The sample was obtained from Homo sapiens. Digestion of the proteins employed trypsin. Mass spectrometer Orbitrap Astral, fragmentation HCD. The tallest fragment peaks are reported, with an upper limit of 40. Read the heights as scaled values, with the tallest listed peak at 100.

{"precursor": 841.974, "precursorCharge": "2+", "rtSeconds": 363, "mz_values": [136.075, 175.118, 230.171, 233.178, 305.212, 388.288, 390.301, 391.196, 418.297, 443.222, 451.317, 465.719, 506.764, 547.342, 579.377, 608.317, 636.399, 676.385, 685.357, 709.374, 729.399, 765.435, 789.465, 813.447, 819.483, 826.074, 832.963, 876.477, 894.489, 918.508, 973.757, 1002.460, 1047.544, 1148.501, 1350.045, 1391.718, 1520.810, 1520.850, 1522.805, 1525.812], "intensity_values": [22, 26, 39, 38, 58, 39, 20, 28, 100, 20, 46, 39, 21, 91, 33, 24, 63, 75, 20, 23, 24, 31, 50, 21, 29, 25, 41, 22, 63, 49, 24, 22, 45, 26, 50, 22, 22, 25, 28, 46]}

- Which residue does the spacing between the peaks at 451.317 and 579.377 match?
  The step is 128.060; glutamine (Q) has residue mass 128.059 and matches it.

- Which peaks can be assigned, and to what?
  {"y1": 451.32, "y2": 579.38, "y3": 636.40, "y4": 765.44, "y5": 894.49, "b1": 418.30, "b2": 547.34, "b3": 676.39, "b4": 789.47, "b5": 918.51, "b6": 1047.54, "y5-H2O": 876.48, "a1": 390.30, "p-H2O++": 832.96, "whole tag": 305.21}

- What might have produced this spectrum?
  [TMTpro]-LEELEEGQK[TMTpro] (prob. 99%)

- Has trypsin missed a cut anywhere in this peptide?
  Zero missed sites.

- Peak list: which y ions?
  y1, y2, y3, y4 and y5.

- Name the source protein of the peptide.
  Ubiquitin-conjugating enzyme E2 variant 1 (UBE2V1, Q13404), residues 18 to 26; it is shared, with other genes numbering 1.